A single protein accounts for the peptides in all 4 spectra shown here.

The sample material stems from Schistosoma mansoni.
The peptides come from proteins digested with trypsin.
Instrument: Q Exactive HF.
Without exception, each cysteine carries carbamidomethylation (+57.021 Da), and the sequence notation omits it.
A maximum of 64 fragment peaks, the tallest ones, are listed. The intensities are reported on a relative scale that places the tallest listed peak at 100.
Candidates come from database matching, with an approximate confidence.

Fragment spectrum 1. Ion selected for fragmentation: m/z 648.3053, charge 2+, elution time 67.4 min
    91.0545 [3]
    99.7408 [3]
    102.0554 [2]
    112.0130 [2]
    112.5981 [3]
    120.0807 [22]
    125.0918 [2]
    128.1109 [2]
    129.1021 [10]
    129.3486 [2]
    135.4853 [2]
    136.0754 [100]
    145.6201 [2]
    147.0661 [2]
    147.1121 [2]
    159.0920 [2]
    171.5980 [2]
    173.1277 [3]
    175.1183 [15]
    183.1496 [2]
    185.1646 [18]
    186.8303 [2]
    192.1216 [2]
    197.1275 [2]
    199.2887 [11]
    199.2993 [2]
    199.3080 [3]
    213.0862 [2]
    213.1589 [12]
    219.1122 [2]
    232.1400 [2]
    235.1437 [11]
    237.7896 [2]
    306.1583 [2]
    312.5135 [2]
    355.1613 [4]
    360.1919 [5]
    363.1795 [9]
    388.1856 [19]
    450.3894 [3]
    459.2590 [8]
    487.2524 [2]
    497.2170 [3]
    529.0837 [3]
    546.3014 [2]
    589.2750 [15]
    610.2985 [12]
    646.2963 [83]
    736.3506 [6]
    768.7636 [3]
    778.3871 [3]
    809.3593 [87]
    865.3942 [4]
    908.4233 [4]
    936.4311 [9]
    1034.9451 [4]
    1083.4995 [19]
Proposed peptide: [-17.0265]-QLYVYGPEGMR
Certainty: firm
Fragment annotation:
175.12 → y(1)
306.16 → y(2)
363.18 → y(3)
589.28 → y(5)
646.30 → y(6)
809.36 → y(7)
908.42 → y(8)
388.19 → b(3)
487.25 → b(4)
197.13 → a(2)
360.19 → a(3)
459.26 → a(4)
102.06 → imm E
136.08 → imm Y

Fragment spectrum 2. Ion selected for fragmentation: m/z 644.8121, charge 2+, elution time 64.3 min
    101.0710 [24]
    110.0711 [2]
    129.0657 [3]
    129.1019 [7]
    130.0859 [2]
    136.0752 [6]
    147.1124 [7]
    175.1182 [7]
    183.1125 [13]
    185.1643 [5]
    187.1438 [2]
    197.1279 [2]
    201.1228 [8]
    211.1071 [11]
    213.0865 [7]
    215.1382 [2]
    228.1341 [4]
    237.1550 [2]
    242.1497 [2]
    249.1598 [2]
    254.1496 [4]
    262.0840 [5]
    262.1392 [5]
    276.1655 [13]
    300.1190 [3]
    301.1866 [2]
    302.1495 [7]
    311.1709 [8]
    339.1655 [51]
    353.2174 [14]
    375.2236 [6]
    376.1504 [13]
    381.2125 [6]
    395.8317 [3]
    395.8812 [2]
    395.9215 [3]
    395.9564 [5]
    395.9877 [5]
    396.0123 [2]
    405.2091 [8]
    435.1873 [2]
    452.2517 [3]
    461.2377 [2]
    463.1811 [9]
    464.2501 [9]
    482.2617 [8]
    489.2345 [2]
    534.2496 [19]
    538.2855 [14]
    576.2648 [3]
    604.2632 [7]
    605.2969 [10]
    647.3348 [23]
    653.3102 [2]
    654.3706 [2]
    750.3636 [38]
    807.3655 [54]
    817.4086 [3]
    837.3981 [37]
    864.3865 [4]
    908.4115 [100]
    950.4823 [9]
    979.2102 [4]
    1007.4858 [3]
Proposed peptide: [-17.0265]-QGLVTCLEETR
Certainty: firm
Fragment annotation:
175.12 → y(1)
276.17 → y(2)
405.21 → y(3)
534.25 → y(4)
647.33 → y(5)
807.37 → y(6)
908.41 → y(7)
1007.49 → y(8)
381.21 → b(4)
482.26 → b(5)
464.25 → b(5)-H2O
254.15 → a(3)
353.22 → a(4)
101.07 → imm Q

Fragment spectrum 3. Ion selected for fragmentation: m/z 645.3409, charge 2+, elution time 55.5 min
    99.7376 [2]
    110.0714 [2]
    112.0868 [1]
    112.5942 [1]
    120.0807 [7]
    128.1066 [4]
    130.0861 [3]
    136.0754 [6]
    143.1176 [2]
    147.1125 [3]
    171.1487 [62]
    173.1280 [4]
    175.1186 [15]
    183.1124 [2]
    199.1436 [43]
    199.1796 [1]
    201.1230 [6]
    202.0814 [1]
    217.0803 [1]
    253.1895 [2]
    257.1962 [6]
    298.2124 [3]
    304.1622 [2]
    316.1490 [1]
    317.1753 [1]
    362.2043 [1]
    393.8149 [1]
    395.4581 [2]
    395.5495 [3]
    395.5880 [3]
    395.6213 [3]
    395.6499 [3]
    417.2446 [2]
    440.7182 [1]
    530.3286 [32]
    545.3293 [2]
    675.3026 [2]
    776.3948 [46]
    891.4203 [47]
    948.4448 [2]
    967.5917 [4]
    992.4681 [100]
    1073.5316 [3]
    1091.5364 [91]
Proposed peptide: VVVTDMDLIER
Certainty: firm
Fragment annotation:
175.12 → y(1)
304.16 → y(2)
417.24 → y(3)
530.33 → y(4)
776.39 → y(6)
891.42 → y(7)
992.47 → y(8)
1091.54 → y(9)
199.14 → b(2)
298.21 → b(3)
1073.53 → y(9)-H2O
171.15 → a(2)
173.13 → int(VT-CO)
183.11 → int(VT-H2O)
201.12 → int(VT)
217.08 → int(TD)
316.15 → int(VTD)
112.09 → imm R-NH3

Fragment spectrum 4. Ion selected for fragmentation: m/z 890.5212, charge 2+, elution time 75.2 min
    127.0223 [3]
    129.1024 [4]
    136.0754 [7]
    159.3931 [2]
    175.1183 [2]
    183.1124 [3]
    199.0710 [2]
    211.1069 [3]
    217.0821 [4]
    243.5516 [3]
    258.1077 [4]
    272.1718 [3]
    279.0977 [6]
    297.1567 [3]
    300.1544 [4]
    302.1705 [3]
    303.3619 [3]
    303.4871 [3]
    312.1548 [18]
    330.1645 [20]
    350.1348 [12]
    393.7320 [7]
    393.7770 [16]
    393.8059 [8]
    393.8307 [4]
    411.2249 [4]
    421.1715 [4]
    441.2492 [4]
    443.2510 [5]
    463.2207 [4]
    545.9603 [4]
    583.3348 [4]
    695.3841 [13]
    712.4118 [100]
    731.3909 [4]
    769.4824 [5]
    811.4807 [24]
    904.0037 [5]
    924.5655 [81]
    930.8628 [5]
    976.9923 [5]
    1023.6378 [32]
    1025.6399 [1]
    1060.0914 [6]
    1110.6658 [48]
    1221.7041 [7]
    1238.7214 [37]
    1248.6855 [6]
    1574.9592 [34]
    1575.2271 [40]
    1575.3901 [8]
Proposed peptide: ISEIVQSVIVPPFVPR
Certainty: firm
Fragment annotation:
175.12 → y(1)
272.17 → y(2)
712.41 → y(6)
811.48 → y(7)
924.57 → y(8)
1023.64 → y(9)
1110.67 → y(10)
1238.72 → y(11)
330.16 → b(3)
443.25 → b(4)
695.38 → y(6)-NH3
1221.70 → y(11)-NH3
183.11 → b(2)-H2O
312.15 → b(3)-H2O
302.17 → a(3)
199.07 → int(SE-H2O)
217.08 → int(SE)
441.25 → int(VPPF)

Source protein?
E1 ubiquitin-activating enzyme (A0A3Q0KRK3).

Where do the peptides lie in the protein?
QLYVYGPEGMR (52-62), QGLVTCLEETR (224-234), VVVTDMDLIER (499-509), ISEIVQSVIVPPFVPR (787-802).

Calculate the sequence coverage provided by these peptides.
Sequence coverage is 5% (49 of 1057 residues).